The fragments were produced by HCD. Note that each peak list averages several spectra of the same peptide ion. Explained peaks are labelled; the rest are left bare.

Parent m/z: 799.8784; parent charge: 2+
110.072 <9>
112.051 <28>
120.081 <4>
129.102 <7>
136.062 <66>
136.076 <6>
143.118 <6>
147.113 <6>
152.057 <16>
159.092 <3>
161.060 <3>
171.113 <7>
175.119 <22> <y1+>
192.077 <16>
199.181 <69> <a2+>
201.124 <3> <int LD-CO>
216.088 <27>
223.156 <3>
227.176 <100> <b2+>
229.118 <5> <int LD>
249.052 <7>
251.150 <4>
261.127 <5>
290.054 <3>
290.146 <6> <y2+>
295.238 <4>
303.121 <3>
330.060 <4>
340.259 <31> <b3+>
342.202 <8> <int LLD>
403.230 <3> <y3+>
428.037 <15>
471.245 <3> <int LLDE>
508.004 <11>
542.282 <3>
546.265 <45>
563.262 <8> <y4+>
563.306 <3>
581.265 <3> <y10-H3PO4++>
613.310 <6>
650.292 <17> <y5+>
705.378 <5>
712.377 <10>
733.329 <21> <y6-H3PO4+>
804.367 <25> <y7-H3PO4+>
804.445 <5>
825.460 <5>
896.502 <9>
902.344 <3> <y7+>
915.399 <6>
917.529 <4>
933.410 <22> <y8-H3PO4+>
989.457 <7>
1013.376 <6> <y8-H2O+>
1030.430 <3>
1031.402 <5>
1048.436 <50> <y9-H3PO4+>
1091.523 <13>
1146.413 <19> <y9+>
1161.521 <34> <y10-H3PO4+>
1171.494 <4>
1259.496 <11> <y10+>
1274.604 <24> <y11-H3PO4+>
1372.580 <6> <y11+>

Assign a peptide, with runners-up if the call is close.
ILLLDEAT(+79.97)SC(+57.02)LDR
Est. probability: 0.95

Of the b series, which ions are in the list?
b2 and b3.

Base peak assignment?
Ion: b2+. m/z: 227.176. Corresponds to the first 2 residues (IL), charge 1+.